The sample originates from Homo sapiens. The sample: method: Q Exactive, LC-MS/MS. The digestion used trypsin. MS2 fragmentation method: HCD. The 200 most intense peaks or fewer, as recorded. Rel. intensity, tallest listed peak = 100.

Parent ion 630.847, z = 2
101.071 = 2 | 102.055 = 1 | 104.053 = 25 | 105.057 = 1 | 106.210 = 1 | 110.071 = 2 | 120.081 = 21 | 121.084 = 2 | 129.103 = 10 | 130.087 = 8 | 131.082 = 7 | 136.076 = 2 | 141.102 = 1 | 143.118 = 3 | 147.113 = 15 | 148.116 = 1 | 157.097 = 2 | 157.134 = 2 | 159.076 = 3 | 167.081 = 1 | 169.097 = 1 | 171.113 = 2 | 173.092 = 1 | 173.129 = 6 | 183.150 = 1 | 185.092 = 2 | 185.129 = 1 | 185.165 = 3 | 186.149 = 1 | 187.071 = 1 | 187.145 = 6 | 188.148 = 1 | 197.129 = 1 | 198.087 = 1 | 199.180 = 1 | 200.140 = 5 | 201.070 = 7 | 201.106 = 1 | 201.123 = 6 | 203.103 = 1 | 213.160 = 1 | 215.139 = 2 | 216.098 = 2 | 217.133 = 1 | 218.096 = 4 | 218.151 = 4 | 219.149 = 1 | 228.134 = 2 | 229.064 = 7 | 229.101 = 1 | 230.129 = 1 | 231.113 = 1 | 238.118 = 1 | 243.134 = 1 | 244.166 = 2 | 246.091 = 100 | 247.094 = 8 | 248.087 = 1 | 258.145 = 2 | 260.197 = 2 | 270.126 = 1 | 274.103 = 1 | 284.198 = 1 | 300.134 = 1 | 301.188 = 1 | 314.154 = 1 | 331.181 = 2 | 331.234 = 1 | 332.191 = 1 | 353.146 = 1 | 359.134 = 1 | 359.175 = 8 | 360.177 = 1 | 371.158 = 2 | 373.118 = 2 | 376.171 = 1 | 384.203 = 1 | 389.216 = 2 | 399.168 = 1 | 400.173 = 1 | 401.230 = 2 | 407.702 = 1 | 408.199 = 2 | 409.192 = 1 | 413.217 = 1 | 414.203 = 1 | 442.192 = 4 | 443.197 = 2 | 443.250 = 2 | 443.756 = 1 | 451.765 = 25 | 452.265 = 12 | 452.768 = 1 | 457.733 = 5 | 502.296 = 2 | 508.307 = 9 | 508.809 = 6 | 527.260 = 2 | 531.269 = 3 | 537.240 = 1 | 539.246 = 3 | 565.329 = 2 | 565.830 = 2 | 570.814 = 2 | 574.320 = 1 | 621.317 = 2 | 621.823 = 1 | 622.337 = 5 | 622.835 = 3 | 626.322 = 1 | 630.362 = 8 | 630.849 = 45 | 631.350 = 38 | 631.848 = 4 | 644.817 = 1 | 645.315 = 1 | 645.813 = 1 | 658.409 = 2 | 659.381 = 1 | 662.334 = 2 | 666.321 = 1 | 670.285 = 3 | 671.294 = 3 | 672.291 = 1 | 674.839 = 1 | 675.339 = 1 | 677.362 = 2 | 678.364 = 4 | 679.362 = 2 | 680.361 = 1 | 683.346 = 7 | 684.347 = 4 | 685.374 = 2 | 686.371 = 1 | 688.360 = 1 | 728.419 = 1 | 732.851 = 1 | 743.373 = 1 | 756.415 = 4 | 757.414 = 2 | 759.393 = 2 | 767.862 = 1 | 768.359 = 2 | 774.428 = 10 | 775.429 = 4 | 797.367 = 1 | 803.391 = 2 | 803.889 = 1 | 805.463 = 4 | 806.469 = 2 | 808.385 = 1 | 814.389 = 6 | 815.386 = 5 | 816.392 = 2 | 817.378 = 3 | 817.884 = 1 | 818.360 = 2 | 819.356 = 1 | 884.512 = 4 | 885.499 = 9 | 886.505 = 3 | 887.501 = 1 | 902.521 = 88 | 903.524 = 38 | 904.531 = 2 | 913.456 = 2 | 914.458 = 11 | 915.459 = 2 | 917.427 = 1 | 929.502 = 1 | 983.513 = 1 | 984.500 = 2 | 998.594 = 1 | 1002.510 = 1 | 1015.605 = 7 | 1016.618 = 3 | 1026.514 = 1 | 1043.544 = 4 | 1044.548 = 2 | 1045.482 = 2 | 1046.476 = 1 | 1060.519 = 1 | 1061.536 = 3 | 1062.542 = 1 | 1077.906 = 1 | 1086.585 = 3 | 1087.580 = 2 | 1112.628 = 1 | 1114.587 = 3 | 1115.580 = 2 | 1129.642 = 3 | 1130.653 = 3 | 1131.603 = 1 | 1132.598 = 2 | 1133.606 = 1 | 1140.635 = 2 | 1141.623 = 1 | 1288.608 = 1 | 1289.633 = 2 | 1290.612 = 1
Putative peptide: MNIPFRIGNAK
Reliability: almost certain, 99%
Alternatives: none
Modified residues: none
Formula: C56H93N17O14S
Theoretical neutral mass: 1259.6809 Da
Bond coverage: 10 of 10
Source protein: Phosphoserine aminotransferase (PSAT1, Q9Y617)
Residues: 301-311
Species: Homo sapiens
Stretches of unproven order: none
Peak assignments:
immonium M: 104.053
immonium M+i: 105.057
immonium F: 120.081
immonium F+i: 121.084
y1-H2O: 129.103
y1-NH3: 130.087
IG-CO internal: 143.118
y1: 147.113
y1+i: 148.116
IG internal: 171.113
y2-H2O: 200.140
y2-NH3: 201.123
a2: 218.096
y2: 218.151
NI internal: 228.134
b2-NH3: 229.064
b2: 246.091
b2+i: 247.094
a3: 331.181
y3: 332.191
b3: 359.175
b3+i: 360.177
y4: 389.216
PFR internal: 401.230
y8-NH3^2: 443.250
y8-NH3^2+i: 443.756
y8^2: 451.765
y8^2+i: 452.265
y8^2+2i: 452.768
y5: 502.296
y9^2: 508.307
y9^2+i: 508.809
y10^2: 565.329
y10^2+i: 565.830
prec-NH3^2: 622.337
prec-NH3^2+i: 622.835
prec^2: 630.849
prec^2+i: 631.350
prec^2+2i: 631.848
y6: 658.409
PFRIGN internal: 685.374
PFRIGN internal+i: 686.371
b6: 759.393
y7: 805.463
y7+i: 806.469
y8-NH3: 885.499
y8-NH3+i: 886.505
y8-NH3+2i: 887.501
y8: 902.521
y8+i: 903.524
y8+2i: 904.531
b8: 929.502
y9: 1015.605
b9-NH3: 1026.514
b9: 1043.544
b9+i: 1044.548
a10: 1086.585
a10+i: 1087.580
y10-NH3: 1112.628
b10: 1114.587
y10: 1129.642
y10+i: 1130.653